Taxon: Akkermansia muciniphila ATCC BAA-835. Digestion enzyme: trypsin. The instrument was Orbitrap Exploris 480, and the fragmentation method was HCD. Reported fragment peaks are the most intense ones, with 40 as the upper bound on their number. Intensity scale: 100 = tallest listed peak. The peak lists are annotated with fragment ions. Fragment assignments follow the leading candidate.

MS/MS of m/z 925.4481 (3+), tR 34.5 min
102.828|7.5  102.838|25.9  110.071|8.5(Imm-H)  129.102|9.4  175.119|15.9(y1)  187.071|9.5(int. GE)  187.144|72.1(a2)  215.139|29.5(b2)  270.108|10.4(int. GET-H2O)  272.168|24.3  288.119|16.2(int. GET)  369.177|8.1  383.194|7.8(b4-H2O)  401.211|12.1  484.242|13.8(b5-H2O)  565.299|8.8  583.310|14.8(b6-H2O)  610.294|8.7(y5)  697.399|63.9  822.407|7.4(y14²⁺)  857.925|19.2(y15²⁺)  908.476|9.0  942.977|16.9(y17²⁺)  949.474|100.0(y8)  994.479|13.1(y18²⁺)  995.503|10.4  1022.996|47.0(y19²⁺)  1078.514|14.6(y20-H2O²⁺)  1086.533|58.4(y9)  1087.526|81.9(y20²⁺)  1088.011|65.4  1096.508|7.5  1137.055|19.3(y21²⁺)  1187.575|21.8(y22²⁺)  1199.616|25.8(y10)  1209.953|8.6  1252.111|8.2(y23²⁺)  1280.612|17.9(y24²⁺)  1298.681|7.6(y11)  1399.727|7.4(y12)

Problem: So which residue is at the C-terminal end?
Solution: R, arginine.

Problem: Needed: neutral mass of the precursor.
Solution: It comes to 2773.322 Da, via (m/z − 1.00728) × 3.

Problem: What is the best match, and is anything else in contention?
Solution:
#1 TLGETVEGCGIADETVIHPLENAYSR | 0.99